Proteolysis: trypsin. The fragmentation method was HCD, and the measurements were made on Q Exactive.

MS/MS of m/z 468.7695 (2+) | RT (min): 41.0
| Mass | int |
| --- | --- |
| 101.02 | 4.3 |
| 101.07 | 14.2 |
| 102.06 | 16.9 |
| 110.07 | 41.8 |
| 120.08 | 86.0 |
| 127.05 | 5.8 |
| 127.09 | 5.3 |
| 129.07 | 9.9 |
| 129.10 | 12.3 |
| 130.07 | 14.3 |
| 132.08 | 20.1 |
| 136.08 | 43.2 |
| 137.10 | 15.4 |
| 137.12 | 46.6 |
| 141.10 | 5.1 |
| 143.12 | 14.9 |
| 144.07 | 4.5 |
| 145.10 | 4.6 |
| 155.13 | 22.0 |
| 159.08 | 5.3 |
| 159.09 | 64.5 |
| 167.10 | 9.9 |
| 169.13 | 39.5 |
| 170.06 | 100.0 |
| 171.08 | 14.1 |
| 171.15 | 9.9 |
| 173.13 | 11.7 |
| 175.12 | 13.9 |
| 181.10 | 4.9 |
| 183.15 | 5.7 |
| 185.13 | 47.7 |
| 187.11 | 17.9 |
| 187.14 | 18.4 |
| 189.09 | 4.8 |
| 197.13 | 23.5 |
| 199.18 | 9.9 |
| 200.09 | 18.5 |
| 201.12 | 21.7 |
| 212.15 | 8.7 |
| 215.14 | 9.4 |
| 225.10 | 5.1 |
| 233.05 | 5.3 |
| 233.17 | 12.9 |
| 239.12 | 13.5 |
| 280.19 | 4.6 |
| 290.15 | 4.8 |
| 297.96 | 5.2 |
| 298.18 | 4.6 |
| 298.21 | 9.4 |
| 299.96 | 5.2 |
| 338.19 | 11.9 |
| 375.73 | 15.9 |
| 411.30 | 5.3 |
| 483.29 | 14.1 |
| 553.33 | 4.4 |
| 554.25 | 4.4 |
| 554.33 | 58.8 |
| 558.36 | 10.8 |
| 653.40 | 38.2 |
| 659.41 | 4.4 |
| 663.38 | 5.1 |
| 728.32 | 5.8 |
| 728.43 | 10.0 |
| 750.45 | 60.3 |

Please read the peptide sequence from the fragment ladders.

Precursor at m/z 468.7695 and 2+, hence neutral mass 935.524 Da.

Take water plus a proton (19.018) as the start and read the y series from the C-terminus:
y1 185.13: +166.11 = R(+10.01)
y2 298.21: +113.08 = L/I
y4 483.29: +185.08 = a gap that could be A + N, or G + Q
y5 554.33: +71.04 = A
y6 653.40: +99.07 = V
y7 750.45: +97.05 = P
Step from the final y ion to the whole peptide (MH+): 186.08 = W

Result: WPVA[gap 185.08]LR(+10.01), incomplete where a mass is shown. Leu and Ile weigh the same, so both are written L.

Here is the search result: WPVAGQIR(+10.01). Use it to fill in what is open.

185.08 Da is GQ, whose residues add up to 185.080.
The whole peptide comes to 935.522 Da, against 935.524 measured.

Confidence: confident
Peak annotations:
* 101.07 = imm. Q
* 159.09 = imm. W
* 185.13 = y1
* 298.21 = y2
* 375.73 = y7^2
* 483.29 = y4
* 554.33 = y5
* 653.40 = y6
* 750.45 = y7